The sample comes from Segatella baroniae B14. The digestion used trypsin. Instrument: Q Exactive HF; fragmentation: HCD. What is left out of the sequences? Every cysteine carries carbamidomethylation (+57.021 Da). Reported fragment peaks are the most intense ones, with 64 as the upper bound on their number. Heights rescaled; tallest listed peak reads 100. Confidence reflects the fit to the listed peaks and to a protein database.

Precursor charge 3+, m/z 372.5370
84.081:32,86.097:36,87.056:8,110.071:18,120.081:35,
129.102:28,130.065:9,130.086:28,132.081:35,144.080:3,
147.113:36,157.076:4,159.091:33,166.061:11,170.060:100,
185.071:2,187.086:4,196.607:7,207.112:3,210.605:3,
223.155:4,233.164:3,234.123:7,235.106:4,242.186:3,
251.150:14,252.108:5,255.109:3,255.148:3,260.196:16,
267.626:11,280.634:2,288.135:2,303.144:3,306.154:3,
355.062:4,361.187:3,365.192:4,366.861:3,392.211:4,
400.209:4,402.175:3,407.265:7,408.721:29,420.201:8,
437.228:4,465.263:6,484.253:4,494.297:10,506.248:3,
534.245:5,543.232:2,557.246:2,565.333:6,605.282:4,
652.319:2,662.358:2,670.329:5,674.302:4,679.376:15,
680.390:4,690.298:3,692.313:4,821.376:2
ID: WIHNASFLK (99%)
PTMs: none | Elemental formula: C54H78N14O12 | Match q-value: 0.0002 | Protein's organism: Segatella baroniae | Precursor neutral mass: 1114.589 Da | Order not shown by the fragments: none
Labelled peaks: [(147.113, "y1"), (260.196, "y2"), (407.265, "y3"), (494.297, "y4"), (565.333, "y5"), (679.376, "y6"), (408.721, "y7(2+)"), (465.263, "y8(2+)"), (437.228, "b3"), (129.102, "y1-18"), (130.086, "y1-17"), (242.186, "y2-18"), (400.209, "y7-17(2+)"), (534.245, "b4-17"), (267.626, "b4-17(2+)"), (605.282, "b5-17"), (303.144, "b5-17(2+)"), (692.313, "b6-17"), (366.861, "prec-17(3+)"), (207.112, "int. SF-28"), (223.155, "int. IH-28"), (235.106, "int. SF"), (251.150, "int. IH"), (252.108, "int. HN"), (365.192, "int. IHN"), (84.081, "imm(K-17)"), (86.097, "imm(L/I)"), (87.056, "imm(N)"), (110.071, "imm(H)"), (120.081, "imm(F)"), (159.091, "imm(W)")]